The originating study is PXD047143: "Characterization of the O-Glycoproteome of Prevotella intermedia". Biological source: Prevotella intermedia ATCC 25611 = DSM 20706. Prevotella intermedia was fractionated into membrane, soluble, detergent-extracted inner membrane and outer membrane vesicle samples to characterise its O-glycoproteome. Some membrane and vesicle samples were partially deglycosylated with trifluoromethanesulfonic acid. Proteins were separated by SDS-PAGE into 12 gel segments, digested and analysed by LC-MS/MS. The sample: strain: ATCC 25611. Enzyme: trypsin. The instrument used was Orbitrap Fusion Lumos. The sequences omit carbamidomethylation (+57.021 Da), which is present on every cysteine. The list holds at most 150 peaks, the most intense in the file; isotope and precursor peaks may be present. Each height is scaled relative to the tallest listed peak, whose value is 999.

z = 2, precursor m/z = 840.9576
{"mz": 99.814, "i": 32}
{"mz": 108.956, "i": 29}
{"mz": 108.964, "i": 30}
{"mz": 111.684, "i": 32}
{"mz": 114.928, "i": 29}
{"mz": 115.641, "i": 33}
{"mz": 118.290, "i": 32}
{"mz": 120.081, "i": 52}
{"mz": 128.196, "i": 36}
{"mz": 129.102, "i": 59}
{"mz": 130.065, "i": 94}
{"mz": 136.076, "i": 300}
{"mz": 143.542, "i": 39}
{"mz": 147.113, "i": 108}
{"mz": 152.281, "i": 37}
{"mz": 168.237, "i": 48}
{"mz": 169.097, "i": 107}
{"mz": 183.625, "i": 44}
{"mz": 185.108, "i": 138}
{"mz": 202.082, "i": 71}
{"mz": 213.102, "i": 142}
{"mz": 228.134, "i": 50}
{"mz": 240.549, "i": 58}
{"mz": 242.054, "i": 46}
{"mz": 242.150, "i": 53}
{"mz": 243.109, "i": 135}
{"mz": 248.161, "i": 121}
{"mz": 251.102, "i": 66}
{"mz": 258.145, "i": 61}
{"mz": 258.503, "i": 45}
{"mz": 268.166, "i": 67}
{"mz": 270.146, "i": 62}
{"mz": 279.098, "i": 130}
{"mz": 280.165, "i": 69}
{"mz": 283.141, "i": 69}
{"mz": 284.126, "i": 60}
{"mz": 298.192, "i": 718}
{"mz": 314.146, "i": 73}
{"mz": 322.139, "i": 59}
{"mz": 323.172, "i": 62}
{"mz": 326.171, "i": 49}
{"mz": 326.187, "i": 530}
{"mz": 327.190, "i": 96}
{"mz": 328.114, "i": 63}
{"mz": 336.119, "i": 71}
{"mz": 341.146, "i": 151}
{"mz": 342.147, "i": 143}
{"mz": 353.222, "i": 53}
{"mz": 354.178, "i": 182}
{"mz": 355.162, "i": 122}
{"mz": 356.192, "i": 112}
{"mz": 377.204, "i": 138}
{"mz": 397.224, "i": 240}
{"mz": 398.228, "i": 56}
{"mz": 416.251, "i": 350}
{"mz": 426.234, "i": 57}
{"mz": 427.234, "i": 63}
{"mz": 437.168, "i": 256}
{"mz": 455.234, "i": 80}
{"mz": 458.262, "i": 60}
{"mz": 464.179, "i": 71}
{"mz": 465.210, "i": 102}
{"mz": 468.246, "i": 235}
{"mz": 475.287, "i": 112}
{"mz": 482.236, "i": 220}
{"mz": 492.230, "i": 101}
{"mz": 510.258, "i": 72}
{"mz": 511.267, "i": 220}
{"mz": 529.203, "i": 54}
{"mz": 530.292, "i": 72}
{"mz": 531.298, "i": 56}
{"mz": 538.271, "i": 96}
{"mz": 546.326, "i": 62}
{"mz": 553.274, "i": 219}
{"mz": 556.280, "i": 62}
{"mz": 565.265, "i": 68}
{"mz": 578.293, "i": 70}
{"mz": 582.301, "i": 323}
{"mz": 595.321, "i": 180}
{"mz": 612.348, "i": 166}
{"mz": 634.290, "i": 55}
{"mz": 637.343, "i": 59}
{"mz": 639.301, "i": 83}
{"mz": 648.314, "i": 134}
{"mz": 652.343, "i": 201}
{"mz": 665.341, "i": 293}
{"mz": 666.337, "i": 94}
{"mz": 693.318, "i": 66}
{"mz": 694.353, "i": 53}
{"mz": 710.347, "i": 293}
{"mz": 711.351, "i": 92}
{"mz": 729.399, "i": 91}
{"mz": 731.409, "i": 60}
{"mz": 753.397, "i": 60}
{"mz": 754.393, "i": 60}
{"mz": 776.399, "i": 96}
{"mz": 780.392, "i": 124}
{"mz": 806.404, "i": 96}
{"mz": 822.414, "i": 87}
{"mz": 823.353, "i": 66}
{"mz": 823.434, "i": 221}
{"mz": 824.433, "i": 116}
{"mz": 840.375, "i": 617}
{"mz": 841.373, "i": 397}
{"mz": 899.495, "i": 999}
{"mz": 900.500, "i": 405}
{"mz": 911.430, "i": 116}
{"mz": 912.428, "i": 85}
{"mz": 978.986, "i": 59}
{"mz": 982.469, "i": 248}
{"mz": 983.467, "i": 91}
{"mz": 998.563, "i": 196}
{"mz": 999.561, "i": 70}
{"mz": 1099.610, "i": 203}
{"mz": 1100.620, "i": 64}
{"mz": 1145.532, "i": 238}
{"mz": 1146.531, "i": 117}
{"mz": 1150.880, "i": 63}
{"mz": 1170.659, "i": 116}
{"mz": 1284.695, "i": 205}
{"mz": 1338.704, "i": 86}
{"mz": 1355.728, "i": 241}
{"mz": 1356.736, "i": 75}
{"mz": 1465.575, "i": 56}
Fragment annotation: 129.10 y1-H2O, 147.11 y1, 248.16 y2, 268.17 int(VPA), 283.14 int(PAN), 298.19 a2, 326.19 b2, 327.19 b2 isotope, 354.18 int(PANA), 397.22 b3, 398.23 b3 isotope, 458.26 y4-NH3, 475.29 y4, 511.27 b4, 546.33 y5, 553.27 int(PANAAQ), 582.30 b5, 665.34 b6-H2O, 731.41 y7, 899.50 y9, 900.50 y9 isotope, 998.56 y10, 999.56 y10 isotope, 1099.61 y11, 1100.62 y11 isotope, 1170.66 y12, 1284.70 y13, 1338.70 y14-NH3, 1355.73 y14, 1356.74 y14 isotope
Leading candidate: [Delta:H(2)C(2)]-LWANATVPANAAQVTK
Match confidence: 0.85
Not ruled out: other (confidence 0.15)
Mods: an acetaldehyde adduct on the N-terminus
Theoretical neutral mass: 1679.8995 Da
Precursor mass error: +0.7 ppm
Intensity explained: 39%
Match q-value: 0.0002
Stretches of unproven order: L1-W2, P8-A9, N10-A11, Q13-V14